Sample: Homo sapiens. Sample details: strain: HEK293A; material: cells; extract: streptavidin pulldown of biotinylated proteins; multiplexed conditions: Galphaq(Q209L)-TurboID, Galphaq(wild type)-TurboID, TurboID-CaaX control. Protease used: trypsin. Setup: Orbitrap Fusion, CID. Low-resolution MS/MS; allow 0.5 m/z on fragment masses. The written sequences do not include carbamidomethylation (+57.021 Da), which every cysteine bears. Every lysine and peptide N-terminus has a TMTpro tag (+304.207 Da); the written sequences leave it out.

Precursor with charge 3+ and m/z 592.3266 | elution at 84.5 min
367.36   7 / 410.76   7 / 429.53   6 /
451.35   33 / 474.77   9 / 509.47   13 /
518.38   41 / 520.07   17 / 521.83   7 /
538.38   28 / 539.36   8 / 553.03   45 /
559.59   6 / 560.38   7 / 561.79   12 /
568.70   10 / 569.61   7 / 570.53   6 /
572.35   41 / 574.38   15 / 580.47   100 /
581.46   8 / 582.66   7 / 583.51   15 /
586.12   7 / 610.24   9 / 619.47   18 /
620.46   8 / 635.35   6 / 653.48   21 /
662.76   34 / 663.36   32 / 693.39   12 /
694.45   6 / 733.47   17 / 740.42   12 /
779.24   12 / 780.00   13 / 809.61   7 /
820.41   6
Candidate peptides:
  SEVLSQSSDSK | very high, 99%
Mods: only the fixed ones; Chemical formula: C62[13C]14H129N15[15N]4O28; Calculated mass: 1773.9606 Da; Explained intensity: 44%; Backbone bonds with an ion: 7 of 10; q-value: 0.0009; Neutral mass: 1773.958 Da
Peak annotations: b8-H2O^2 = 553.03, b7^2 = 518.38, b10^2 = 662.76, y1 = 451.35, y2 = 538.38, y3 = 653.48, b4 = 733.47, b7-H2O^2 = 509.47, y4 = 740.42, b8^2 = 561.79, b6^2 = 474.77, y2 iso1 = 539.36, b5^2 = 410.76, y7^2 = 521.83, y3-H2O = 635.35, b5 = 820.41